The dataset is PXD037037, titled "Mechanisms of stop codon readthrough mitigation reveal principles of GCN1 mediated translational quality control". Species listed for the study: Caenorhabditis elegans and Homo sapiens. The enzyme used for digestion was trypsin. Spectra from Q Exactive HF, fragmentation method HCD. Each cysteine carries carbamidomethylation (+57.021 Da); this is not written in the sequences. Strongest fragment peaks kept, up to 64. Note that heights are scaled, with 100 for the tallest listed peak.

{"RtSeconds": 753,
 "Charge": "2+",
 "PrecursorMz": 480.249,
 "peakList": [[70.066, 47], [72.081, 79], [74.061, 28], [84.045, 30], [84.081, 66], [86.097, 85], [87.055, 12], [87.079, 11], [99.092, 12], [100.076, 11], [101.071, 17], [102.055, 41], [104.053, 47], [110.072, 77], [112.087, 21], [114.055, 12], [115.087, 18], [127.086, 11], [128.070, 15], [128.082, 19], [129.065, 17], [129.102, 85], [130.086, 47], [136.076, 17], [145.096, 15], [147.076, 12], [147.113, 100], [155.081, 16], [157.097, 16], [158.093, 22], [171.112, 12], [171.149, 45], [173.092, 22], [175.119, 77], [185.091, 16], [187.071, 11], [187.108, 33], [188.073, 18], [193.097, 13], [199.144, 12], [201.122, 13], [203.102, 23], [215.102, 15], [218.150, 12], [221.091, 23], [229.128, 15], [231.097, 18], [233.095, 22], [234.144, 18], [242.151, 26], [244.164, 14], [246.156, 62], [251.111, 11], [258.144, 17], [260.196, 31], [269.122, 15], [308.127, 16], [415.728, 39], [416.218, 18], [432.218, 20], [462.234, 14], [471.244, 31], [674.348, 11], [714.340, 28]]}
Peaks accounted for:
y(1): 175.119
y(2): 246.156
y(4): 432.218
y(6): 674.348
y(7)(2+): 415.728
b(6): 714.340
y(1)-NH3: 158.093
y(2)-NH3: 229.128
b(2)-NH3: 269.122
a(1): 102.055
prec-H2O(2+): 471.244
E-H2O immonium: 84.045
L/I immonium: 86.097
R-NH3 immonium: 112.087
Peptide: ERELGEAR (prob. 99%)
Formula: C38H66N14O15
Calculated mass: 958.4832 Da
Explained intensity: 28%
Bond coverage: 5 of 7
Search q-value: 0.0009
Precursor neutral mass: 958.483 Da
Order taken from the database: E3-L4, G5-E6